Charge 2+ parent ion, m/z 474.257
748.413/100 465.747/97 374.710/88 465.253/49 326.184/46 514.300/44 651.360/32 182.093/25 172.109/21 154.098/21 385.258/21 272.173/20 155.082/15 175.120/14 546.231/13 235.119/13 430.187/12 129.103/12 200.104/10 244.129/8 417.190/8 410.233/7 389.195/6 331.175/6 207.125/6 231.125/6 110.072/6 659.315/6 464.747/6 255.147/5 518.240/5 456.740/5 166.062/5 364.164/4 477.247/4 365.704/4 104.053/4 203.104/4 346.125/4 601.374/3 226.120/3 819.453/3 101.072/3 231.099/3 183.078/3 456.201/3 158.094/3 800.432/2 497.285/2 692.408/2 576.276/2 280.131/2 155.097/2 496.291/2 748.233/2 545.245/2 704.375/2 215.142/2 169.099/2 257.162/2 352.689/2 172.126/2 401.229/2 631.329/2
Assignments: y1 175.120, y2 272.173, y3 385.258, y4 514.300, y5 651.360, y5++ 326.184, y6 748.413, y6++ 374.710, y7 819.453, y7++ 410.233, b2 200.104, y1-NH3 158.094, y2-NH3 255.147, y4-H2O 496.291, y6-H2O++ 365.704, b2-H2O 182.093, b2-NH3 183.078, b3-NH3 280.131, b4-NH3 417.190, b5-H2O 545.245, b5-NH3 546.231, b6-NH3 659.315, a1 101.072, a2 172.109, precursor-H2O++ 465.253, precursor-NH3++ 465.747, internal AP 169.099, internal PH-CO 207.125, internal PH 235.119, internal PHE 364.164, internal PHEI 477.247, immonium H 110.072
Best match: QAPHEIPR (very strong, 99%)
Matched intensity: 81%
Bond coverage: 7 of 7
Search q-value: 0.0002
Protein: NADPH-dependent glutamate synthase beta chain (SAMN02745219_00786, A0A1M6CWT1)

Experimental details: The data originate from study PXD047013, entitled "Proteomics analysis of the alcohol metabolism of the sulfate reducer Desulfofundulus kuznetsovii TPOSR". Organism: Desulfofundulus sp. TPOSR. Digestion of the proteins employed trypsin. Recorded with HCD fragmentation (instrument: Orbitrap Exploris 480).